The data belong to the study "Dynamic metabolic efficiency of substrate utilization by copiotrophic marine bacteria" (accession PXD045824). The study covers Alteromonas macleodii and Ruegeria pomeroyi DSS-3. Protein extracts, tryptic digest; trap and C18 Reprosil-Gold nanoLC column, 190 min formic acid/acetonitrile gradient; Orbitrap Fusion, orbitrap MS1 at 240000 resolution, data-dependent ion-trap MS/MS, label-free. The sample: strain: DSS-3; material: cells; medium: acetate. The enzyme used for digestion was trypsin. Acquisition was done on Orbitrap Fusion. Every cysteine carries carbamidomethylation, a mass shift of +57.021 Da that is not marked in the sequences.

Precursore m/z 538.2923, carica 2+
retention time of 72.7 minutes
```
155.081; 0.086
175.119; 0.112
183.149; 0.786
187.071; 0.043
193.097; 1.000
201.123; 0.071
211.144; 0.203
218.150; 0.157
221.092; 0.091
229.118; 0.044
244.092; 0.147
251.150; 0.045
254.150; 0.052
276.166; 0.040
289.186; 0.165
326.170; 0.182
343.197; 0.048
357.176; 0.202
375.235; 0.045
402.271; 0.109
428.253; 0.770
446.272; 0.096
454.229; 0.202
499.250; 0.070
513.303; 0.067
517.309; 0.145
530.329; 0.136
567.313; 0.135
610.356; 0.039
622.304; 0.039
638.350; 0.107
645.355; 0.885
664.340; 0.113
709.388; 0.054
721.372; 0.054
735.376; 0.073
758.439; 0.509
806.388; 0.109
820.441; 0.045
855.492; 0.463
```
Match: GYPIDQLAAK 99%
Modified residues: none
Formula: C49H78N12O15
Precursor error: -0.8 ppm
Matched intensity: 83%
Backbone bonds with an ion: 7 of 9
Protein: Citrate synthase (gltA, Q5LRH1)
Measured neutral mass: 1074.570 Da
Peak annotations:
```
155.081; 0.086 = ?
175.119; 0.112 = ?
183.149; 0.786 = int PI-28
187.071; 0.043 = ?
193.097; 1.000 = a2
201.123; 0.071 = y2-17
211.144; 0.203 = int PI
218.150; 0.157 = y2
221.092; 0.091 = b2
229.118; 0.044 = int ID
244.092; 0.147 = int DQ
251.150; 0.045 = ?
254.150; 0.052 = ?
276.166; 0.040 = ?
289.186; 0.165 = y3
326.170; 0.182 = int PID
343.197; 0.048 = ?
357.176; 0.202 = int IDQ
375.235; 0.045 = ?
402.271; 0.109 = y4
428.253; 0.770 = y8^2
446.272; 0.096 = ?
454.229; 0.202 = int PIDQ
499.250; 0.070 = ?
513.303; 0.067 = y5-17
517.309; 0.145 = ?
530.329; 0.136 = y5
567.313; 0.135 = int PIDQL
610.356; 0.039 = ?
622.304; 0.039 = ?
638.350; 0.107 = int PIDQLA
645.355; 0.885 = y6
664.340; 0.113 = ?
709.388; 0.054 = ?
721.372; 0.054 = ?
735.376; 0.073 = ?
758.439; 0.509 = y7
806.388; 0.109 = ?
820.441; 0.045 = ?
855.492; 0.463 = y8
```